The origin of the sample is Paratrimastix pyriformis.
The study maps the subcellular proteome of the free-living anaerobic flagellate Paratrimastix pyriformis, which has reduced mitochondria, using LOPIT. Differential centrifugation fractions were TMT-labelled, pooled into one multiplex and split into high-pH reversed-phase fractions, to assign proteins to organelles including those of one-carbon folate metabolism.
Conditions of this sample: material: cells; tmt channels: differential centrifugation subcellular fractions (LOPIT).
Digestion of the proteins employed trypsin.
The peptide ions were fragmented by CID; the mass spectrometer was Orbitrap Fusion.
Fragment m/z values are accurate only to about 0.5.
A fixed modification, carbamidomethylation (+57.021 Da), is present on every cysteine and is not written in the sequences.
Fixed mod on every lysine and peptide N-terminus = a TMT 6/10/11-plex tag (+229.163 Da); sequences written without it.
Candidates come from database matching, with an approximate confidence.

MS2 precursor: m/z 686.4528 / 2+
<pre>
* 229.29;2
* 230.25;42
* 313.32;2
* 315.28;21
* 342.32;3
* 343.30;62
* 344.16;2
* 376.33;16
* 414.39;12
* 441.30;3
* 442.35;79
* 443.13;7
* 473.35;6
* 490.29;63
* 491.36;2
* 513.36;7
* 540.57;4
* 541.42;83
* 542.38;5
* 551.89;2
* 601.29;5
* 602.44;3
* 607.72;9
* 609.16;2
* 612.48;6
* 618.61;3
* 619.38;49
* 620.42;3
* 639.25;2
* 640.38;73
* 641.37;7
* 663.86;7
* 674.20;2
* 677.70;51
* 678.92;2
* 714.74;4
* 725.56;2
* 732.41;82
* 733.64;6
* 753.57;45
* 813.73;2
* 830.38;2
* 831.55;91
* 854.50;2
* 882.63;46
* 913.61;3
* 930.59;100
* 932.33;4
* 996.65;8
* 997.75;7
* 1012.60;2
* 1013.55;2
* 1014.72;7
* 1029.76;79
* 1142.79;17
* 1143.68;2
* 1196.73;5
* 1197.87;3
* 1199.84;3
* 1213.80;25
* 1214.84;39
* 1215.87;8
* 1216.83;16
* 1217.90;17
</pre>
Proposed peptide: LVVVLENK
Certainty: very high, 99%
Monoisotopic mass: 1370.8903 Da
Source protein: Autophagy-related protein 18 (PAPYR_7472, A0ABQ8UK71)
Precursor neutral mass: 1370.891 Da
Order not fixed by the main ion series: none
Labelled peaks: 315.28 = a1, 343.30 = b1, 376.33 = y1, 414.39 = a2, 442.35 = b2, 473.35 = y2-17, 490.29 = y2, 491.36 = y2+i, 513.36 = a3, 541.42 = b3, 542.38 = b3+i, 601.29 = y3-18, 612.48 = a4, 619.38 = y3, 620.42 = y3+i, 640.38 = b4, 641.37 = b4+i, 677.70 = precursor-18^2, 732.41 = y4, 753.57 = b5, 831.55 = y5, 882.63 = b6, 913.61 = y6-17, 930.59 = y6, 996.65 = b7, 997.75 = b7+i, 1012.60 = y7-17, 1013.55 = y7-17+i, 1029.76 = y7